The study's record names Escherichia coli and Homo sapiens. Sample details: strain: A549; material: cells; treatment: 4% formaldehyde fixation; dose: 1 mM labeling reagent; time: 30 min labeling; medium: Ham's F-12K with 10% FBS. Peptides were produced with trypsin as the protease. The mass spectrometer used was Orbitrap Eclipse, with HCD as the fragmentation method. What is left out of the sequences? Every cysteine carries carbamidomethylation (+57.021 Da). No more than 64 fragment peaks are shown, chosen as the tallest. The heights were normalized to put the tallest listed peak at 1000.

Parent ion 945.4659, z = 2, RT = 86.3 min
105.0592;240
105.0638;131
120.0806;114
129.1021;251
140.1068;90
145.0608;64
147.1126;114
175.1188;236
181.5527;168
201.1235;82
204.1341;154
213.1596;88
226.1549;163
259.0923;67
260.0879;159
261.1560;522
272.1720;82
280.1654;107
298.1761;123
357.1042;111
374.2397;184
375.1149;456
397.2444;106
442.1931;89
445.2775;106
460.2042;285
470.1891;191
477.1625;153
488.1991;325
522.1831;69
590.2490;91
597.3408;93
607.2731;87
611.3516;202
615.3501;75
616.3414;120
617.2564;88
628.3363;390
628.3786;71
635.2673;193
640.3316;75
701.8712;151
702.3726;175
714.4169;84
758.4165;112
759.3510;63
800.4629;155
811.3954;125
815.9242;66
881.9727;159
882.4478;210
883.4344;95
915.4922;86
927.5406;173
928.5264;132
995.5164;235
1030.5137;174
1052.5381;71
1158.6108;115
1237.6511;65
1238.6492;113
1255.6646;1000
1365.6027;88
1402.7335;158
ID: SGDDLFPKDDK(+56.03)GNAIGGK [probable]
Chemical formula: C81H128N22O30
Mass error: +0.3 ppm
Share of listed intensity explained: 63%
Bonds covered: 15 of 17
Measured neutral mass: 1888.917 Da
Peak assignments: y1 = 147.1126 | y2 = 204.1341 | y3 = 261.1560 | y4 = 374.2397 | y5 = 445.2775 | y7 = 616.3414 | y8 = 800.4629 | y9 = 915.4922 | y10 = 1030.5137 | y11 = 1158.6108 | y12 = 1255.6646 | y12++ = 628.3363 | y13 = 1402.7335 | y13++ = 701.8712 | y14++ = 758.4165 | y15++ = 815.9242 | b2 = 145.0608 | b3 = 260.0879 | b4 = 375.1149 | b5 = 488.1991 | b6 = 635.2673 | y1-H2O = 129.1021 | y12-H2O = 1237.6511 | y12-NH3 = 1238.6492 | b4-H2O = 357.1042 | b5-H2O = 470.1891 | b6-H2O = 617.2564 | a5 = 460.2042 | a6 = 607.2731 | PK internal = 226.1549 | PKDDK(+56.03) internal = 640.3316 | imm(F) = 120.0806 | y13++ iso1 = 702.3726